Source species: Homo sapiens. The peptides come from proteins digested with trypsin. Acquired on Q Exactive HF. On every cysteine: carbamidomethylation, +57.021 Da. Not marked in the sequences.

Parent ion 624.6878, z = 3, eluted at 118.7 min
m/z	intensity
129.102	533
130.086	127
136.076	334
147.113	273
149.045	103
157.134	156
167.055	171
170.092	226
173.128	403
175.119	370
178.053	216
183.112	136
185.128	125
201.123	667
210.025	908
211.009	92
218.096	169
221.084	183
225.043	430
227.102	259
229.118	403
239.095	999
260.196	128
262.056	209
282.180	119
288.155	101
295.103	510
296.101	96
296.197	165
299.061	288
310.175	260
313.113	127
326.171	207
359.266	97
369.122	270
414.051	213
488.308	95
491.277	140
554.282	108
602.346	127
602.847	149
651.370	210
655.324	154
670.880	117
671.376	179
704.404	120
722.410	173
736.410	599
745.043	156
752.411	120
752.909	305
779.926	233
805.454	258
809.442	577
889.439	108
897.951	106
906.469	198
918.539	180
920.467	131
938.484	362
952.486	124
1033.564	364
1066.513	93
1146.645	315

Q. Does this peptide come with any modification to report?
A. Negative.

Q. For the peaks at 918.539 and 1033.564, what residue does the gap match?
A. The distance between the peaks is 115.025, which fits the residue mass of aspartate (D), 115.027.

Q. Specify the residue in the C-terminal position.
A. Residue: arginine (R).

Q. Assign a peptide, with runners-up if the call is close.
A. LSLSPEVLDLTSNSLKR, 0.99

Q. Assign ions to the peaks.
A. a2 = 173.128, y1 = 175.119, b2-18 = 183.112, b2 = 201.123, SLS internal = 288.155, b3-18 = 296.197, PEV internal = 326.171, PEVLD internal = 554.282, y6 = 704.404, y13^2 = 736.410, y14^2 = 779.926, y7 = 805.454, y8 = 918.539, y9 = 1033.564, y10 = 1146.645

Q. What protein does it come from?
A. Laminin subunit alpha-3 (LAMA3, Q16787), residues 2904 to 2920.

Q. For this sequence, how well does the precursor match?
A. Referenced to the computed m/z of 624.6861, the error is +2.8 ppm.

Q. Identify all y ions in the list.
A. y1, y6, y7, y8, y9, y10, y13 and y14.

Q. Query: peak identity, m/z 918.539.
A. m/z 918.539 is identified as y8, representing the last 8 residues (LTSNSLKR), charge 1+.